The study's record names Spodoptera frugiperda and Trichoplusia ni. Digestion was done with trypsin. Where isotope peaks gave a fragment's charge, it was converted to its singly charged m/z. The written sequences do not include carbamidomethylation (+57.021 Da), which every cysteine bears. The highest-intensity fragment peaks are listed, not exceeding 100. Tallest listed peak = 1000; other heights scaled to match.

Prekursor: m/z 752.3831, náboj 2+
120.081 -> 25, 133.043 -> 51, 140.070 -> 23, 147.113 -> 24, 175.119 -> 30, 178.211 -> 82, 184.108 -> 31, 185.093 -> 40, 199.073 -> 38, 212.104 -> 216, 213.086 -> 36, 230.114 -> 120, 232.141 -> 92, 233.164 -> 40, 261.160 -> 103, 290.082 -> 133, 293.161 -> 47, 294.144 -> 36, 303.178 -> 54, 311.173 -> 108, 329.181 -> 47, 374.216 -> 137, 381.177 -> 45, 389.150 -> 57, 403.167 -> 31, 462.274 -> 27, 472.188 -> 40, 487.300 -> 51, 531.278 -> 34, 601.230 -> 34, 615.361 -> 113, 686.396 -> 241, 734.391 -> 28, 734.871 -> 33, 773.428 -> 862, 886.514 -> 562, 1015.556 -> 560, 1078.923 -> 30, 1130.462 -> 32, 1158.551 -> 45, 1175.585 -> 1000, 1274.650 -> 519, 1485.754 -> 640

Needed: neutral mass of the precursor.
1502.752 Da, where the mass equals 2 times (m/z − 1.00728).

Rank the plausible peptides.
1. QTVCELSAQLAAGR, probability 99%

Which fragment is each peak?
m/z 133.043: imm C(cam)
m/z 175.119: y1
m/z 212.104: b2-H2O
m/z 213.086: b2-NH3
m/z 230.114: b2
m/z 232.141: y2
m/z 290.082: int. CE
m/z 303.178: y3
m/z 311.173: b3-H2O
m/z 329.181: b3
m/z 374.216: y4
m/z 389.150: int. VCE
m/z 403.167: int. CEL
m/z 472.188: b4-NH3
m/z 487.300: y5
m/z 601.230: b5-NH3
m/z 615.361: y6
m/z 686.396: y7
m/z 773.428: y8
m/z 886.514: y9
m/z 1015.556: y10
m/z 1158.551: y11-NH3
m/z 1175.585: y11
m/z 1274.650: y12

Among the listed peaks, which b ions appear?
b2 and b3.

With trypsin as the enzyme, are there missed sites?
The peptide contains none.

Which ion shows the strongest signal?
m/z 1175.585 represents y11, namely the last 11 residues (CELSAQLAAGR), charge 1+.